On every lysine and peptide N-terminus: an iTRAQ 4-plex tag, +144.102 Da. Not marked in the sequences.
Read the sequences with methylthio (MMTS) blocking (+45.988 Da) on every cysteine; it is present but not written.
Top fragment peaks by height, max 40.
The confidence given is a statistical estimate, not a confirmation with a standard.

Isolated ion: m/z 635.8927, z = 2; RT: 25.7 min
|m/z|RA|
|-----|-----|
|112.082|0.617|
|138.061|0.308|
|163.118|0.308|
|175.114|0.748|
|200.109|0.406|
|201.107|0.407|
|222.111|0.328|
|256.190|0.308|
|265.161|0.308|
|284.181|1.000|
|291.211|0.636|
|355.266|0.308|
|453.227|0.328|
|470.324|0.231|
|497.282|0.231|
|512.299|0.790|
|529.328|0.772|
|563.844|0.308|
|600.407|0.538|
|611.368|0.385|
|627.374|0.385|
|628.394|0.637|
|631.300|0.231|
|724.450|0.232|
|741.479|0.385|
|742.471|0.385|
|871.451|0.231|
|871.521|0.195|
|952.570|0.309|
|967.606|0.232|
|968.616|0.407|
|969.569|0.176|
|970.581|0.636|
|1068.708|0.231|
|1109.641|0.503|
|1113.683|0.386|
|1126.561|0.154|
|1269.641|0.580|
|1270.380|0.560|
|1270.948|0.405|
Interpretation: RVEVILNQR
How sure: fairly confident
Also possible: none close
Chemical formula: C52[13C]3H99N18[15N]O15
Error: +5.5 ppm
Bonds covered: 6 of 8
Assignments: [(512.30, "b3-17"), (529.33, "b3"), (600.41, "a4"), (611.37, "b4-17"), (627.37, "parent-17^2+"), (628.39, "b4"), (724.45, "b5-17"), (741.48, "b5"), (742.47, "y6"), (871.52, "y7"), (952.57, "y8-18"), (968.62, "b7"), (970.58, "y8")]

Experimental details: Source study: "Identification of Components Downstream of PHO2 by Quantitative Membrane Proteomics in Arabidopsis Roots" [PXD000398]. The sample was taken from Arabidopsis thaliana. Sample conditions: material: root; fraction: SCX fraction 48. Proteins were subjected to digestion with trypsin. Measured on TripleTOF 5600.